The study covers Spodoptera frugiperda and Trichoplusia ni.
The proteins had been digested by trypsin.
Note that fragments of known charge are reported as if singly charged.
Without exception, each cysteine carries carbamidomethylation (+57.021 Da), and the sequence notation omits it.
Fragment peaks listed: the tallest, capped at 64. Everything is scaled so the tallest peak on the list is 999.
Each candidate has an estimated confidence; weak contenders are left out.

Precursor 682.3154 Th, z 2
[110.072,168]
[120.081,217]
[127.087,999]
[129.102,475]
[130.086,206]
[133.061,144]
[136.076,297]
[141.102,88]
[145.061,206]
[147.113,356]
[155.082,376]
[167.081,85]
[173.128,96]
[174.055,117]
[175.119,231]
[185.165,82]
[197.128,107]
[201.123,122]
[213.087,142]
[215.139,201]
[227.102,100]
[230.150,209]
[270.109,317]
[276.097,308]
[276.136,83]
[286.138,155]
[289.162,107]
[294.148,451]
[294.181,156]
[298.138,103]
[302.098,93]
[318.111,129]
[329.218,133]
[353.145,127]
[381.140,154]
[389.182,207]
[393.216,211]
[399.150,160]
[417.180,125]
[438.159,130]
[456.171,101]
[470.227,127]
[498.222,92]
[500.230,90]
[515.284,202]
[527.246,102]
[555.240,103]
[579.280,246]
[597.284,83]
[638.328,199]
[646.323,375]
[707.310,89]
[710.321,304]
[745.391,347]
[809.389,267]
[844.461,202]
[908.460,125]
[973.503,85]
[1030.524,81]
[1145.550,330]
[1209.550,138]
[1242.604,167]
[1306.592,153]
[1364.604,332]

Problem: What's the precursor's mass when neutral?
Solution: Evaluating 2 × (m/z − 1.00728) gives 1362.616 Da.

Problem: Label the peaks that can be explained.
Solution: 127.087 a2, 129.102 y1-H2O, 130.086 y1-NH3, 147.113 y1, 155.082 b2, 230.150 y2-CH4SO, 270.109 b3, 276.136 y2-H2O, 286.138 int. GEV, 294.148 y2, 302.098 int. N(+0.98)GE, 318.111 int. MGE, 329.218 y3-CH4SO, 393.216 y3, 399.150 int. PN(+0.98)GE, 417.180 int. VMGE, 438.159 b5-H2O, 456.171 b5, 498.222 int. PN(+0.98)GEV, 515.284 y5-CH4SO, 527.246 a6, 555.240 b6, 579.280 y5, 597.284 int. PN(+0.98)GEVV, 646.323 y6-CH4SO, 710.321 y6, 745.391 y7-CH4SO, 809.389 y7, 844.461 y8-CH4SO, 908.460 y8, 973.503 y9-CH4SO, 1030.524 y10-CH4SO, 1145.550 y11-CH4SO, 1209.550 y11, 1242.604 y12-CH4SO, 1306.592 y12

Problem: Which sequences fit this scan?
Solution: GPN(+0.98)GEVVMGEVM(+15.99)K
How sure: confident, 99%